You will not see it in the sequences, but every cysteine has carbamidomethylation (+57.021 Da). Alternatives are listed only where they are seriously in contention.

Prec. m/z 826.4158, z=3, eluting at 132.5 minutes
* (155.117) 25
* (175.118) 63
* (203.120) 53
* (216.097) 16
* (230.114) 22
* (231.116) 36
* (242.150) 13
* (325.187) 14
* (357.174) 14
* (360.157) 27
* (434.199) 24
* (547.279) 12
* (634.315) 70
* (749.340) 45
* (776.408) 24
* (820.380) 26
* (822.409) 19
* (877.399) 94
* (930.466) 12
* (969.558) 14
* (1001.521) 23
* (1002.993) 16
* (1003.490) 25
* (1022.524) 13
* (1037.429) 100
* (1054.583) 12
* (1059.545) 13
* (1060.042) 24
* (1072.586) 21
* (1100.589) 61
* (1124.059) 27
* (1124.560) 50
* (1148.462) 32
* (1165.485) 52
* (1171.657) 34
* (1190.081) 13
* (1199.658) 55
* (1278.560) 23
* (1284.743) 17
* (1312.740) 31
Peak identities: 175.118: y1 | 434.199: y4 | 547.279: y5 | 634.315: y6 | 749.340: y7 | 820.380: y8 | 877.399: y9 | 1037.429: y10 | 1165.485: y11 | 1278.560: y12 | 1002.993: y19++ | 1059.545: y20++ | 1124.059: y21++ | 231.116: b2 | 360.157: b3 | 776.408: b6 | 1001.521: b9 | 1100.589: b10 | 1199.658: b11 | 1312.740: b12 | 1022.524: b19++ | 1148.462: y11-NH3 | 203.120: a2 | 1171.657: a11 | 1284.743: a12 | 242.150: int. LQ | 325.187: int. PGAV | 1003.490: y19++ isotope | 1060.042: y20++ isotope | 1124.560: y21++ isotope
Rank 1: VMEIFRPGAVVLQCGADSLSGDR
How sure: 99%
Other candidates: none
Modified residues: only the fixed ones; Molecular formula: C105H173N31O34S2; Calculated monoisotopic mass: 2476.2203 Da; Backbone bonds with an ion: 16 of 22; Order taken from the database: V1-M2, F5-R6, P7-A9, S20-D22

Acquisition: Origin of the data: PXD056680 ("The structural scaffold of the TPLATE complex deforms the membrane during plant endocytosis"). Organism of origin: Arabidopsis thaliana. Proteins were digested with trypsin.